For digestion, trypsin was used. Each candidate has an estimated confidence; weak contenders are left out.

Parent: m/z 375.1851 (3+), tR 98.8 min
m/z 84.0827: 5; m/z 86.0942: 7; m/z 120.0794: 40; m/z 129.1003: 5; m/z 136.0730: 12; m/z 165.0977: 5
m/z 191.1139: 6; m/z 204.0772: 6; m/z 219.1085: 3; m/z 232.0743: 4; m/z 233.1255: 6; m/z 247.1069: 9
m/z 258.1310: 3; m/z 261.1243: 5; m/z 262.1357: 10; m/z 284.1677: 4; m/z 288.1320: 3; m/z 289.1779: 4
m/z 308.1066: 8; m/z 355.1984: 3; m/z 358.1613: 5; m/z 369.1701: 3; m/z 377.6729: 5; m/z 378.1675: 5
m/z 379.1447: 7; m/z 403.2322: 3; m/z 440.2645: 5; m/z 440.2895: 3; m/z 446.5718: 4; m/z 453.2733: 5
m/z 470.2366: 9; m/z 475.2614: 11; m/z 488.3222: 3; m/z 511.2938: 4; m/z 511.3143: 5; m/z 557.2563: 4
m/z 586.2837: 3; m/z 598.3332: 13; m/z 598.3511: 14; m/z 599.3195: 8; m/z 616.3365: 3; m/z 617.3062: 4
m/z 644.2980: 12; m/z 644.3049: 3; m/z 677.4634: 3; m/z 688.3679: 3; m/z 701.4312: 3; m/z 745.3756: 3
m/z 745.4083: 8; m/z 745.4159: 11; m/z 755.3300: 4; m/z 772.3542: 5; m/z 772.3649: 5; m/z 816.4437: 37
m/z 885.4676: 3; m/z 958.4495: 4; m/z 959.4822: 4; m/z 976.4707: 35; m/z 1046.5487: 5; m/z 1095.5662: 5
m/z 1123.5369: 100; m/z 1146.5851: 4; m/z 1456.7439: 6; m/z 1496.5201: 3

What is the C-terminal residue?
That is lysine (K).

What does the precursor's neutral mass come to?
The value is 1122.533 Da, the product of (m/z − 1.00728) and 3.

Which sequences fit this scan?
FC(+57.02)AFSAHRK
Confidence: near certain
Other contenders: none found

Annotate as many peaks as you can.
- 440.2645: y(3)+
- 511.3143: y(4)+
- 598.3332: y(5)+
- 745.4083: y(6)+
- 816.4437: y(7)+
- 976.4707: y(8)+
- 308.1066: b(2)+
- 379.1447: b(3)+
- 129.1003: y(1)-H2O+
- 958.4495: y(8)-H2O+
- 1123.5369: precursor+
- 120.0794: F immonium